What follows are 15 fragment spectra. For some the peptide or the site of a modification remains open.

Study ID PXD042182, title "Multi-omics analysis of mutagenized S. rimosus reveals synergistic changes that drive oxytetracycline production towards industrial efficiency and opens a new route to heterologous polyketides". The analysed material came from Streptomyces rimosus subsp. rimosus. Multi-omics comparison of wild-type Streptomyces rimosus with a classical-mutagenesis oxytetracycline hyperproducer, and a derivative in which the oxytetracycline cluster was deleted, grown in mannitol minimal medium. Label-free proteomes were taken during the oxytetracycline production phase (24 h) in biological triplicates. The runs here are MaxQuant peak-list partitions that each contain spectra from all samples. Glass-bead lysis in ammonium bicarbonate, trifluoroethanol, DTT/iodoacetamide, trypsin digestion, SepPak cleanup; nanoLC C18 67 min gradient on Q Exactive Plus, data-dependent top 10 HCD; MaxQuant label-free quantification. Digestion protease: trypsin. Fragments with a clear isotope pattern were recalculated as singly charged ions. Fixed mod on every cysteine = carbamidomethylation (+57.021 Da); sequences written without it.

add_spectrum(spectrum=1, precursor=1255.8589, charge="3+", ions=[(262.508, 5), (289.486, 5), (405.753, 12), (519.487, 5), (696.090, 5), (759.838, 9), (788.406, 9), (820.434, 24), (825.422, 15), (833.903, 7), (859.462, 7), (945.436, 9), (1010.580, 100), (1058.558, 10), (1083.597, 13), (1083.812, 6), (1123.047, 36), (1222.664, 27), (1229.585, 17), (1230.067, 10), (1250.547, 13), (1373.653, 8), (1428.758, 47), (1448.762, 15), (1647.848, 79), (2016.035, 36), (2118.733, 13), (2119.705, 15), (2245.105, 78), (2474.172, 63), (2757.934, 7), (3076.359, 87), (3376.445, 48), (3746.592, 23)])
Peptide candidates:
1. SADDEGDAGDDEDGGDGGDRPDAGAPEPDAESPVRPVR (confidence 60%)
What each peak is: y9 (1010.58), y31 (3076.36), y16 (1647.85), y22 (2245.11), y25 (2474.17), y22^2 (1123.05), y19 (2016.04), y11 (1222.66), y13 (1448.76), b22 (2118.73), y7^2 (405.75)

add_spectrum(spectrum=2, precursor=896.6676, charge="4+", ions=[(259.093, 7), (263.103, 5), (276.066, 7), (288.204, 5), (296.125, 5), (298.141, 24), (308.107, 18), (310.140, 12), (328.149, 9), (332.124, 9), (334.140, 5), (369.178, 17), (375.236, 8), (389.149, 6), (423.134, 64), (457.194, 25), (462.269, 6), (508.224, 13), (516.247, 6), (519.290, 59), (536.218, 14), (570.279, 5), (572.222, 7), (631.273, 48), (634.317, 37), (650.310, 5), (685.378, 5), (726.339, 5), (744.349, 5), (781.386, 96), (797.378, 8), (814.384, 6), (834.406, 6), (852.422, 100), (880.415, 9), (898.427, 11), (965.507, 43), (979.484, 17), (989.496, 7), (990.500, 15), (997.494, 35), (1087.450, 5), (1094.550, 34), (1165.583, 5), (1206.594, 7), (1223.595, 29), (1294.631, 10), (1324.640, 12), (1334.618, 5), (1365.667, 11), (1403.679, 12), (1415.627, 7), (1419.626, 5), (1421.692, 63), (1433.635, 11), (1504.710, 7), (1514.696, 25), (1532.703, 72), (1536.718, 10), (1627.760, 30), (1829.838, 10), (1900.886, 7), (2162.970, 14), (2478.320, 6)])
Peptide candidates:
1. FCDLPGVMQHFTVPAEAFDPTEELAFDGSSIR (confidence 99%)
What each peak is: y8 (852.42), y7 (781.39), b13 (1532.70), b3 (423.13), y13 (1421.69), y5 (519.29), internal-PAEAFD (631.27), y9 (965.51), y6 (634.32), y10 (1094.55), y11 (1223.60), internal-PTEE (457.19), b13-18 (1514.70), internal-PAE (298.14), b2 (308.11), internal-PAEA (369.18), b4 (536.22), b19 (2162.97), a4 (508.22), y12 (1324.64), y13-18 (1403.68), internal-PTE-18 (310.14), b12 (1433.64), b16 (1829.84), y14 (1536.72), internal-PTE (328.15), y3 (375.24), internal-CD (276.07), b17 (1900.89), b12-18 (1415.63), a13 (1504.71), internal-EE (259.09), internal-CDL (389.15), y8-18 (834.41), y4 (462.27), internal-PAEAF (516.25), internal-AFD (334.14), internal-FD (263.10), internal-PTEEL (570.28), y2 (288.20), internal-PGVMQH (650.31)

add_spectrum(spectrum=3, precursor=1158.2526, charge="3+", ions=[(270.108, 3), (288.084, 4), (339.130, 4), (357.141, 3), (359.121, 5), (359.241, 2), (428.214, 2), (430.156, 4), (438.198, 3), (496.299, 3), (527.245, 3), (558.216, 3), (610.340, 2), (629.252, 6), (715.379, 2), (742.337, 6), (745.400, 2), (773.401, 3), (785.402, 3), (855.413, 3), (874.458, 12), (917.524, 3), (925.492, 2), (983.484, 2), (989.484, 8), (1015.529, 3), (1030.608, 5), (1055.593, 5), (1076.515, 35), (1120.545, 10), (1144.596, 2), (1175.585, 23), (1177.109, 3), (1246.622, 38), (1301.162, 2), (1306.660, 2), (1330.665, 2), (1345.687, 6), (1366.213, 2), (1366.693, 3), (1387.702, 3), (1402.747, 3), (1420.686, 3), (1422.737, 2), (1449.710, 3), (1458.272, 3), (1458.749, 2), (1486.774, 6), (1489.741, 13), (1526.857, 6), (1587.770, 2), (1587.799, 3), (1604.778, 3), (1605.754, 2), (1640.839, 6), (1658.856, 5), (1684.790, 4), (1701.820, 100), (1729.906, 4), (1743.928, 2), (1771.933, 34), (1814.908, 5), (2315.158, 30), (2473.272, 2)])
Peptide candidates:
1. DGDAAQALLQHPLGVTALPDGSVAVSDTYNHALR (confidence 99%)
What each peak is: y16 (1701.82), y11 (1246.62), y9 (1076.52), b18 (1771.93), y10 (1175.59), y14 (1489.74), y7 (874.46), b11 (1120.55), y8 (989.48), b7 (629.25), y12 (1345.69), b17-18 (1640.84), b8 (742.34), b15 (1486.77), y17 (1814.91), b17 (1658.86), b4 (359.12), b5 (430.16), b3 (288.08), y16-17 (1684.79), y6 (773.40), b16 (1587.80), internal-PDG (270.11), y28^2 (1458.27), b6 (558.22), internal-PDGS (357.14), internal-PDGSVA (527.25), y4 (496.30), b9 (855.41), b14 (1387.70), y15 (1604.78), b16-18^2 (785.40), y23^2 (1177.11), b10 (983.48), y27^2 (1422.74), y24-17 (2473.27), y3 (359.24), y26^2 (1366.21), y25-17^2 (1301.16), y5 (610.34), b13 (1330.67)

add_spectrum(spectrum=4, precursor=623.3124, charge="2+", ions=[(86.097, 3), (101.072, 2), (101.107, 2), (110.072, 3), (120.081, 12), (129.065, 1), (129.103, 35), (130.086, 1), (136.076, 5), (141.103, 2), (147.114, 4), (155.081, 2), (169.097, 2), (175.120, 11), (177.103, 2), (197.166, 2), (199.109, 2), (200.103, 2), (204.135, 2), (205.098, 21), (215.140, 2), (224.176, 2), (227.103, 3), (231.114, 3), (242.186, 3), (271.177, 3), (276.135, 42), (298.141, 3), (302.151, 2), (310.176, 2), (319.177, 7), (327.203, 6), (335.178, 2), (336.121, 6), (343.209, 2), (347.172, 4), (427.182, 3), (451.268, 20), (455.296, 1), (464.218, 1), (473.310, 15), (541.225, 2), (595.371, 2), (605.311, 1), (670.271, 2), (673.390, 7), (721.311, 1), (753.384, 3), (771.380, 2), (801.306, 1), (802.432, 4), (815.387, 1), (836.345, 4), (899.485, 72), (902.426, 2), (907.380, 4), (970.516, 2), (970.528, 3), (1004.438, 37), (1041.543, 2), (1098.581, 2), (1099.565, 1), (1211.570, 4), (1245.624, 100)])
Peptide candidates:
1. KLPADQEEMGK (confidence 90%)
What each peak is: precursor (1245.62), y9 (1004.44), y1-18 (129.10), y7 (836.35), y1 (147.11), y8 (907.38), Imm-L/I (86.10), b2 (242.19), Imm-Q (101.07), y2 (204.14), b2-18 (224.18), y3 (335.18), a1 (101.11), y1-17 (130.09), y4 (464.22), y6 (721.31)

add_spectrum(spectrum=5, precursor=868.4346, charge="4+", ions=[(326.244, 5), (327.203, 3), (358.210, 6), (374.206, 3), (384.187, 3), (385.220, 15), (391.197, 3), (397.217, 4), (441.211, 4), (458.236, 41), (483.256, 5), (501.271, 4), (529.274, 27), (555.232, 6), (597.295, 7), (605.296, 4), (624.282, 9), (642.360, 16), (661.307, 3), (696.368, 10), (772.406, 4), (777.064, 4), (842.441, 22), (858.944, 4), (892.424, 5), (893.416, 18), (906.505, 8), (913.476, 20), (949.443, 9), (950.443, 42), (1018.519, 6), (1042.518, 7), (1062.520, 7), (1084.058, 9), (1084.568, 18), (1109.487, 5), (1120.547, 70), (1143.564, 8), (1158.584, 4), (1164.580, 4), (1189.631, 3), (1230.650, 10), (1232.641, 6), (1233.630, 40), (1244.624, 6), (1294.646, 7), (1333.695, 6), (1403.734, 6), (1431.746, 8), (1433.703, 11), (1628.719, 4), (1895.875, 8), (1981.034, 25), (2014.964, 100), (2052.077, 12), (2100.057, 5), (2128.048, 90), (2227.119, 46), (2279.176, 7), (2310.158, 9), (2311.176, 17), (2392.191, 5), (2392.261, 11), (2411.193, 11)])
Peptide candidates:
1. RLDPDVPLPAYGHPGDAGADLVTTEAAELAPGER (confidence 90%)
What each peak is: b20 (2014.96), b21 (2128.05), b22 (2227.12), y4 (458.24), y5 (529.27), y8 (842.44), y9 (913.48), b23-18+i (2311.18), y6 (642.36), b3 (385.22), b24-18 (2411.19), b6 (696.37), b23-18 (2310.16), b8 (906.51), b13 (1431.75), y11 (1143.56), y10 (1042.52), b5 (597.30), y12 (1244.62), a21 (2100.06), b23^2 (1164.58), y4-17 (441.21), b7^2 (397.22)

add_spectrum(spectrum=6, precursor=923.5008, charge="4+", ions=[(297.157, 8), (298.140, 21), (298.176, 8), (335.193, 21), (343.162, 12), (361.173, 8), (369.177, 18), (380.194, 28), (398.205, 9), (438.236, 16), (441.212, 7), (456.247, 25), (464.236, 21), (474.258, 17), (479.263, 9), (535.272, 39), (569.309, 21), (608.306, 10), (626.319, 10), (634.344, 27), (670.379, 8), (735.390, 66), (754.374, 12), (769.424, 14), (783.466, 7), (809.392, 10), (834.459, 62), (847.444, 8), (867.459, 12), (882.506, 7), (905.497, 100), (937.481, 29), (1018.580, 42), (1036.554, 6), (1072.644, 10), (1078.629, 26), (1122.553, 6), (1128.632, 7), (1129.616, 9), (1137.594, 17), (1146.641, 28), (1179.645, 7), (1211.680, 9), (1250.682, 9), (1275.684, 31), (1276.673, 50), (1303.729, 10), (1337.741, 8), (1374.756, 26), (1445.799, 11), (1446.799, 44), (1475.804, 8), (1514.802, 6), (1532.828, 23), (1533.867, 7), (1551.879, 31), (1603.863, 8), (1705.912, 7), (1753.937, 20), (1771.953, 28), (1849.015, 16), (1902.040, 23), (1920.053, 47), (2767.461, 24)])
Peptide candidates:
1. ITTGTPVITVKPNSAAPEAAPAAGTVEQLAVTVAETSK (confidence 99%)
What each peak is: y9 (905.50), y7 (735.39), y8 (834.46), b20 (1920.05), y10 (1018.58), y5 (535.27), b16 (1551.88), y12 (1275.68), y11 (1146.64), y18 (1771.95), y6 (634.34), y13 (1374.76), b5-18 (456.25), b20-18 (1902.04), y15 (1532.83), y4 (464.24), y3 (335.19), internal-APE (298.14), y18-18 (1753.94), internal-AAPE (369.18), b5 (474.26), b19 (1849.02), internal-PAAGT (398.21), y11-17 (1129.62), internal-PAAG (297.16), y16 (1603.86), b3-18 (298.18), internal-TTGT (361.17), b7 (670.38), y14 (1475.80), b8 (783.47), b16-18 (1533.87), y11-18 (1128.63), internal-PNSAA (441.21), y15-18 (1514.80)

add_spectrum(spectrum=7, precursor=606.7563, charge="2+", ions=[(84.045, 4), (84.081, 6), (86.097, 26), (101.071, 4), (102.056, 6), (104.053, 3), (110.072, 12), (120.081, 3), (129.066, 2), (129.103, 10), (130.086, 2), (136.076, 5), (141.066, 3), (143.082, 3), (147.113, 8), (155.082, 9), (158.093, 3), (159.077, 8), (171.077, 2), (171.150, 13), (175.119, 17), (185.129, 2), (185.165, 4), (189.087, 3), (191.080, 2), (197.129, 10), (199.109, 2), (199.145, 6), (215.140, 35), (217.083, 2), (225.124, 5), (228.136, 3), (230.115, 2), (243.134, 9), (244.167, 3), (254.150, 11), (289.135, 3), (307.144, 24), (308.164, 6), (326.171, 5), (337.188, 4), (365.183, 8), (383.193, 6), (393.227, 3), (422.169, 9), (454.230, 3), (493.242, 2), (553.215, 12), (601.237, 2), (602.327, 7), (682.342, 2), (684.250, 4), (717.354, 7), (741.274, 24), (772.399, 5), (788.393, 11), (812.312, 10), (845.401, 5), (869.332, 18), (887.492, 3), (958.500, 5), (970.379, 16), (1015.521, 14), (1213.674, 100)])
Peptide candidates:
1. ELTGAGMMDCK (confidence 99%)
What each peak is: a2 (215.14), Imm-L/I (86.10), y6 (741.27), y2 (307.14), y8 (869.33), y9 (970.38), y4 (553.22), y1-18 (129.10), y7 (812.31), y3 (422.17), b2 (243.13), y1 (147.11), b4-18 (383.19), a1 (102.06), Imm-K-17 (84.08), b3-18 (326.17), b2-18 (225.12), Imm-E-18 (84.05), y5 (684.25), Imm-M (104.05), b5-18 (454.23), y2-18 (289.14), internal-TGA (230.12), y1-17 (130.09)

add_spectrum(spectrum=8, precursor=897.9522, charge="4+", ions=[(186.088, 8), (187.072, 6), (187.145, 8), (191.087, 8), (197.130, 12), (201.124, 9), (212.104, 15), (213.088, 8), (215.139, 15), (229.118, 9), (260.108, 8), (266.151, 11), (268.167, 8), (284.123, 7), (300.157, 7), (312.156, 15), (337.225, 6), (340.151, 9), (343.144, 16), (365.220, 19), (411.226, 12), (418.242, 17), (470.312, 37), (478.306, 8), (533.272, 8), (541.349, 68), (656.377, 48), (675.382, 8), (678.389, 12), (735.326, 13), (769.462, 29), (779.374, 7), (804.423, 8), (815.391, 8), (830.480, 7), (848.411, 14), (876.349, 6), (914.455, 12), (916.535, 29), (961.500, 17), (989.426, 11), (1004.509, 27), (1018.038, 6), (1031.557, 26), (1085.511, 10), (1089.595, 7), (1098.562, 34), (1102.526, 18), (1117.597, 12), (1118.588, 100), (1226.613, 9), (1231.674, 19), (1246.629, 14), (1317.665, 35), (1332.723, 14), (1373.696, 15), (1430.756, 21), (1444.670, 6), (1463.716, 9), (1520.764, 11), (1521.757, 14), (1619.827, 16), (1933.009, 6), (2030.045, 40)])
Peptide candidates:
1. EIDLDASAVLFAGQEPVDVVFFQHLISDDGSVR (confidence 90%)
What each peak is: y18 (2030.05), y10 (1098.56), y9 (961.50), y4 (418.24), y14 (1619.83), internal-PVD (312.16), a2 (215.14), y12 (1373.70), y13+i (1521.76), y8 (848.41), y7 (735.33), internal-PVDV (411.23), b9 (914.46), y13 (1520.76), b3-18 (340.15), y11 (1226.61), b8 (815.39), y5 (533.27), internal-LDA (300.16), y17 (1933.01)

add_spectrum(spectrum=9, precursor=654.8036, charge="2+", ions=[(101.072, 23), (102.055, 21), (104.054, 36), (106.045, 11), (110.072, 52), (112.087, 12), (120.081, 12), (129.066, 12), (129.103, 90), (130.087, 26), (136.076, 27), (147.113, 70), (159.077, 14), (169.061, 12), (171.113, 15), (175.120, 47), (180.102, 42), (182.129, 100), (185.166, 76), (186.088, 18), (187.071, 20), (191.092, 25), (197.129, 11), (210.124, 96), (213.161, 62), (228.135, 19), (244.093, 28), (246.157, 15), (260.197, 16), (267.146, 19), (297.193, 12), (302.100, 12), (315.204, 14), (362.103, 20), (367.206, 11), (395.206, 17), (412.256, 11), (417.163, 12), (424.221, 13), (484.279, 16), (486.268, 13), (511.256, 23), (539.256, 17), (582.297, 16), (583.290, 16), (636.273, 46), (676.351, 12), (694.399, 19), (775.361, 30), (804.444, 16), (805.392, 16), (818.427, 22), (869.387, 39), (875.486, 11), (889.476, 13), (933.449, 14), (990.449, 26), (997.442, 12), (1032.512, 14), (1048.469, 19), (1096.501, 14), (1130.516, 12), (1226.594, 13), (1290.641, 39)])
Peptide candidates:
1. LM(+15.99)DDAAAETDIK (confidence 90%)
What each peak is: y1-18 (129.10), y1 (147.11), Imm-M (104.05), y1-17 (130.09), y8 (818.43), Imm-E (102.06), y10 (1048.47), y2 (260.20), y9 (933.45), y6 (676.35), b2-64 (197.13)

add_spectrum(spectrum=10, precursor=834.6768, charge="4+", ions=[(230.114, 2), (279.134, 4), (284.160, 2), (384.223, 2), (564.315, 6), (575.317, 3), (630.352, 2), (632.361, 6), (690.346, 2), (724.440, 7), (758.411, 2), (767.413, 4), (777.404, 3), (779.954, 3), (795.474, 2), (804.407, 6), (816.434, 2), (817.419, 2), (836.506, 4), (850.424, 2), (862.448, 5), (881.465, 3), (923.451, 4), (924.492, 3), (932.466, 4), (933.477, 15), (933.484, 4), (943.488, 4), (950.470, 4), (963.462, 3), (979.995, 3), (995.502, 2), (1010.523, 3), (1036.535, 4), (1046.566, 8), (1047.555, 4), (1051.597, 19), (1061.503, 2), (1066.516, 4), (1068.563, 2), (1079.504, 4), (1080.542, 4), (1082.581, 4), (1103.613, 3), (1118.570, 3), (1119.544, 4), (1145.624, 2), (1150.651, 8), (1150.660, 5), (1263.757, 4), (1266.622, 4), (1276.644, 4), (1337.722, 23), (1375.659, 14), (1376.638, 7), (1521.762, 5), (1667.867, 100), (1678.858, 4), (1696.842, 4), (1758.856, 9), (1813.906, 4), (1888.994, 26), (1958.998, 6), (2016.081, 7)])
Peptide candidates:
1. IHEALPSGGALVVYDLM(+15.99)TDPATTTVHDVLQR (confidence 90%)
What each peak is: y12 (1337.72), b10 (933.48), b11 (1046.57), b5 (564.32), b9 (862.45), y6 (767.41), y16 (1813.91), y14^2 (777.40), b12 (1145.62), y9 (1068.56), y5 (630.35)

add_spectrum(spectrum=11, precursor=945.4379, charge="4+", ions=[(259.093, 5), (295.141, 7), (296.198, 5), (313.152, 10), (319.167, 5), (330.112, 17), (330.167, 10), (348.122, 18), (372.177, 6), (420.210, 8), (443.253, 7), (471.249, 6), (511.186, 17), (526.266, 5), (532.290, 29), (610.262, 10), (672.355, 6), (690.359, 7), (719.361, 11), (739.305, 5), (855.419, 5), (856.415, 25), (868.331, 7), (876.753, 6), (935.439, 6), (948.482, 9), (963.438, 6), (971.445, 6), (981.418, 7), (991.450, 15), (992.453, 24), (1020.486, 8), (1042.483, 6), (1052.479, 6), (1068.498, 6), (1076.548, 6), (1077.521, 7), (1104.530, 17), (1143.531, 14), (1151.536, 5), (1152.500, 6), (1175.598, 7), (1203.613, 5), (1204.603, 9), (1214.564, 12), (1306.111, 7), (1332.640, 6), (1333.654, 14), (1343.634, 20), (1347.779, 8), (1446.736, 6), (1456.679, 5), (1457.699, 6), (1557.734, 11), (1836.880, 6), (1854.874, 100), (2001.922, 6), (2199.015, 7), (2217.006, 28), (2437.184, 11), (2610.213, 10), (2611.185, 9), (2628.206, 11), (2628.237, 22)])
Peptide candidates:
1. DTMYVEELVAPNTVNTM(+15.99)PEATLEATADHGEITGDK (confidence 99%)
What each peak is: y18 (1854.87), y21 (2217.01), y8 (856.42), y19-18^2 (992.45), y13 (1343.63), b3 (348.12), b4 (511.19), b3-18 (330.11), y11 (1143.53), y12 (1214.56), y25 (2628.21), y15 (1557.73), y7 (719.36), y25-18 (2610.21), internal-PNT (313.15), b5 (610.26), y25-17 (2611.19), y4 (420.21), y21-18 (2199.02), y25-17^2 (1306.11), b7 (868.33), internal-PNT-18 (295.14), b8 (981.42), internal-VEEL (471.25), y25^3 (876.75), internal-EEL (372.18), y10 (1042.48), y18-18 (1836.88), y9 (971.45), y19 (2001.92), y14 (1456.68), internal-PNTVN (526.27), internal-EE (259.09), b10 (1151.54), y3 (319.17), b6 (739.31)

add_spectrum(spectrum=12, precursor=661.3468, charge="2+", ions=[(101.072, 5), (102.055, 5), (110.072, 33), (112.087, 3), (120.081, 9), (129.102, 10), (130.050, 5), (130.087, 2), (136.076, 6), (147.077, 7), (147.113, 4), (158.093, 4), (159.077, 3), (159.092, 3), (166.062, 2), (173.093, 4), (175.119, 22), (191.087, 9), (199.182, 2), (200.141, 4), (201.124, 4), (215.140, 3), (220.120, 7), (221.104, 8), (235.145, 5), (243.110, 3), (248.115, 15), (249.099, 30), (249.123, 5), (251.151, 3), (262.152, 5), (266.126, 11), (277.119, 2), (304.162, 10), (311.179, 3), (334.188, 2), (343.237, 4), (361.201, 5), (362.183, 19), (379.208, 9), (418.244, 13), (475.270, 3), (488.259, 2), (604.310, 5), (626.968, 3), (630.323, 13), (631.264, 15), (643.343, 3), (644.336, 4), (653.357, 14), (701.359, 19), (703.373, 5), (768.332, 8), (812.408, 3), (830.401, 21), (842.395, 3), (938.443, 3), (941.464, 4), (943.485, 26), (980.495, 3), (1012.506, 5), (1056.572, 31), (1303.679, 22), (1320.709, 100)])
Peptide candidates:
1. QHLLEAPDTAAR (confidence 99%)
What each peak is: Imm-H (110.07), y10 (1056.57), b2-17 (249.10), y9 (943.49), y1 (175.12), y8 (830.40), b3-17 (362.18), y7 (701.36), b2-18 (248.12), y6 (630.32), y4 (418.24), b2 (266.13), b3 (379.21), Imm-E (102.06), a1 (101.07), b3-18 (361.20), b5-17 (604.31), y1-17 (158.09), internal-TA (173.09), b4-17 (475.27), Imm-R-17 (112.09), internal-HL (251.15)

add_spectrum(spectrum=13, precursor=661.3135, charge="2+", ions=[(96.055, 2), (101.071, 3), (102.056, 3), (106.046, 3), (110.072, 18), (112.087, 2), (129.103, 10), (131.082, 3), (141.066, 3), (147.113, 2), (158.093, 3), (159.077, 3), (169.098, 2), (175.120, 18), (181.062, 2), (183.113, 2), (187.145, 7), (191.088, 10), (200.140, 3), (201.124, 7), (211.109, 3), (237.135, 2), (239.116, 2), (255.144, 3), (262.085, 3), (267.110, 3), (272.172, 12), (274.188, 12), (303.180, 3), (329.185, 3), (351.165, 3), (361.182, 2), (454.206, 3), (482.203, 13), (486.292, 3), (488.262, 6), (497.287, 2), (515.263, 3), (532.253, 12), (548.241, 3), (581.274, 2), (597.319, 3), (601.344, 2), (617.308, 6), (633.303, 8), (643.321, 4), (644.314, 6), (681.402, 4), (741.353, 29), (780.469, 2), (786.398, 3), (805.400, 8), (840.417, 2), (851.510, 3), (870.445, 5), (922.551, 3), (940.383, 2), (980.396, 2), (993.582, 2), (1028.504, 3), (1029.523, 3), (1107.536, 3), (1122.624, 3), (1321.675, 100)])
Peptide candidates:
1. (+42.01)-SSQHVPAPDADR (confidence 85%)
What each peak is: y7 (741.35), y1 (175.12), Imm-H (110.07), b4 (482.20), y1-17 (158.09), a4 (454.21), a1 (102.06), Imm-Q (101.07), Imm-R-17 (112.09), y3 (361.18), y8 (840.42), b5 (581.27)

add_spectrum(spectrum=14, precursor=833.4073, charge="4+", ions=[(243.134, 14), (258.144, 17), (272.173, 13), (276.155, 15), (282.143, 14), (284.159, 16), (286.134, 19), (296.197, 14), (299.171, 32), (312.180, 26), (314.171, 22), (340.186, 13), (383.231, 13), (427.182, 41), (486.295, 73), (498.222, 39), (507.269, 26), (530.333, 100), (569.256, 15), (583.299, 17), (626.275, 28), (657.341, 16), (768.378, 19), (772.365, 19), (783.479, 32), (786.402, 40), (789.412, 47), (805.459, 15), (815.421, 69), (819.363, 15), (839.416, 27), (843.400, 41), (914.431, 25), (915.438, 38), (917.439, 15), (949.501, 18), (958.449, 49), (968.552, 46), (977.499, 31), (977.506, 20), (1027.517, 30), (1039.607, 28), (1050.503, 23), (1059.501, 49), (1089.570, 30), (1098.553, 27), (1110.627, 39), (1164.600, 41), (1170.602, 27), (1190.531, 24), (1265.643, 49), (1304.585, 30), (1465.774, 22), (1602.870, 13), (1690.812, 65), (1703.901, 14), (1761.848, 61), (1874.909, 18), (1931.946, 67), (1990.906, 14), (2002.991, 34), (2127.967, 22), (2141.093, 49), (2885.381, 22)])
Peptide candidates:
1. NLAFHLSGHILHSIYWHNMTGDGGGEPLEK (confidence 90%)
What each peak is: y4 (486.30), b18 (2141.09), y11 (1059.50), y10 (958.45), y8 (786.40), b3 (299.17), b9 (977.50), y13 (1304.59), y12 (1190.53), y19 (2127.97), y26 (2885.38), a9 (949.50), y2-18 (258.14), b5 (583.30), y2 (276.16), y18 (1990.91), b15 (1703.90), b3-17 (282.14), b6-17^2 (340.19)

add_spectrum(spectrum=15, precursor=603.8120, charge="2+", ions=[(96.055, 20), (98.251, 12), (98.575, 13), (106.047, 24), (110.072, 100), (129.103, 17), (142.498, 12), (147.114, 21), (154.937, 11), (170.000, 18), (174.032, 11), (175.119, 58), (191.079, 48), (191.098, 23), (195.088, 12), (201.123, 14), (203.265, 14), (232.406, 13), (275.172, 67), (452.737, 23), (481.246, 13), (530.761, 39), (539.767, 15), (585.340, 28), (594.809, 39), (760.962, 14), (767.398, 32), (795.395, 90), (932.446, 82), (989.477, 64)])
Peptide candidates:
1. RPMGGAPGAHGAK (confidence 90%)
What each peak is: Imm-H (110.07), b9 (795.40), b10 (932.45), y3 (275.17), b11 (989.48), b12^2 (530.76), precursor-18^2 (594.81), a9 (767.40), y1 (147.11), y1-18 (129.10), y2-17 (201.12), internal-HG (195.09)